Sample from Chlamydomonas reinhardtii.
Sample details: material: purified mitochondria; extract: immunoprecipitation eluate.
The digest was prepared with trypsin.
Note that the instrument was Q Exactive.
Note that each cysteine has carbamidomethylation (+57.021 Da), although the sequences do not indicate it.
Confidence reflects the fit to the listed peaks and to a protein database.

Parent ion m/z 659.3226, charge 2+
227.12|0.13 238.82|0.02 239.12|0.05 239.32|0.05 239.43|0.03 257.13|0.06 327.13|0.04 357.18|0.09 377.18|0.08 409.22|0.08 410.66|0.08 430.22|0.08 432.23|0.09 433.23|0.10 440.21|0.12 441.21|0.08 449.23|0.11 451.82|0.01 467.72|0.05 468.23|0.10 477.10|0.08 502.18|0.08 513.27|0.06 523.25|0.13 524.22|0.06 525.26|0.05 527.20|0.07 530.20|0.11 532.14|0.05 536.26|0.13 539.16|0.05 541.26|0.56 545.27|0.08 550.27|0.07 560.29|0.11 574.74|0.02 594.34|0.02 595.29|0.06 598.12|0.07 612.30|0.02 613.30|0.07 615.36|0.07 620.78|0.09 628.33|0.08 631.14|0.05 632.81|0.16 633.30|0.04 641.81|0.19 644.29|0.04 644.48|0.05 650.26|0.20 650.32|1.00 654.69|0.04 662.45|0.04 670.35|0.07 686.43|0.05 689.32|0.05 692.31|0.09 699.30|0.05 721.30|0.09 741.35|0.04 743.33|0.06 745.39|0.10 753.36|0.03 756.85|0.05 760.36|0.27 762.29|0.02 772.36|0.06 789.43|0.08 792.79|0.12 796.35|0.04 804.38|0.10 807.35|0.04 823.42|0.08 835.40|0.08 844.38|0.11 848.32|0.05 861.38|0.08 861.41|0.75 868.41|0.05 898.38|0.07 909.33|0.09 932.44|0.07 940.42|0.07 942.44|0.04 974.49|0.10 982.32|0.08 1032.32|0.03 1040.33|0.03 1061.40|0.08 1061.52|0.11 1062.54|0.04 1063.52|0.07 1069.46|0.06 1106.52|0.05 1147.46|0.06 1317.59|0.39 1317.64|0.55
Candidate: QQSLTAEQAADR
Match probability: 0.99
Mass error: -1.1 ppm
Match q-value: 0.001
Precursor neutral mass: 1316.631 Da
Residues the ladder does not order: A9-R12
Fragment assignments: 239.12: b2-H2O, 257.13: b2, 327.13: b3-NH3, 432.23: y4, 440.21: b4-NH3, 541.26: b5-NH3, 560.29: y5, 595.29: y11++, 612.30: b6-NH3, 650.32: precursor-H2O++, 689.32: y6, 741.35: b7-NH3, 743.33: y7-NH3, 760.36: y7, 844.38: y8-NH3, 861.41: y8, 868.41: b8-H2O, 940.42: b9-NH3, 974.49: y9, 1061.52: y10, 1317.64: precursor